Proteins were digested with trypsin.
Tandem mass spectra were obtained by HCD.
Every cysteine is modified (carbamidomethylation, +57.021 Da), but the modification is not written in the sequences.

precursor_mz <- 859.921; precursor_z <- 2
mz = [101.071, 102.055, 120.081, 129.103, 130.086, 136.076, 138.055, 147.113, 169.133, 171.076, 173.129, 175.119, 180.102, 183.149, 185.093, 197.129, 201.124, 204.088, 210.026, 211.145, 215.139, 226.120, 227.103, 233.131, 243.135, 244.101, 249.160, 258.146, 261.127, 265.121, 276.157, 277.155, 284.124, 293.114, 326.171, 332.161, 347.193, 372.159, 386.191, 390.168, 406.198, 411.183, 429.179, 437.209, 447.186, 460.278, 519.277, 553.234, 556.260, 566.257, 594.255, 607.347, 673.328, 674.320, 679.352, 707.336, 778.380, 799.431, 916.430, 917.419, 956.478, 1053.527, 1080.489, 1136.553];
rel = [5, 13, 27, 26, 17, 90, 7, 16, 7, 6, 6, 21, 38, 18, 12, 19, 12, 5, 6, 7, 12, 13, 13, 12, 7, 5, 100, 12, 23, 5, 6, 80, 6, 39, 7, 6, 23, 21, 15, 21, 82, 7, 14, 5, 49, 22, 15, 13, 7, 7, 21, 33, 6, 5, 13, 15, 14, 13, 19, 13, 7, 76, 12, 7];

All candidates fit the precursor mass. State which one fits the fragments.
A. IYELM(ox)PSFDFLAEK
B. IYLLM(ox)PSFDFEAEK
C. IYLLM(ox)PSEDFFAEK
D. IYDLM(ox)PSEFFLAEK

Answer: A
Tally of matched b and y ions: 10 for A, 4 for B, 4 for C and 6 for D.

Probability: 99%
Annotation: 102.055 is imm. E, 120.081 is imm. F, 129.103 is y1-H2O, 130.086 is y1-NH3, 136.076 is imm. Y, 147.113 is y1, 185.093 is int(PS), 215.139 is int(EL-CO), 233.131 is int(LM(ox)-CO), 243.135 is int(EL), 249.160 is a2, 258.146 is y2-H2O, 261.127 is int(LM(ox)), 265.121 is int(YE-CO), 276.157 is y2, 277.155 is b2, 293.114 is int(YE), 332.161 is int(PSF), 347.193 is y3, 372.159 is int(ELM(ox)-H2O), 390.168 is int(ELM(ox)), 406.198 is b3, 447.186 is int(PSFD), 460.278 is y4, 519.277 is b4, 553.234 is int(YELM(ox)), 594.255 is int(PSFDF), 607.347 is y5, 707.336 is int(PSFDFL), 956.478 is y8, 1053.527 is y9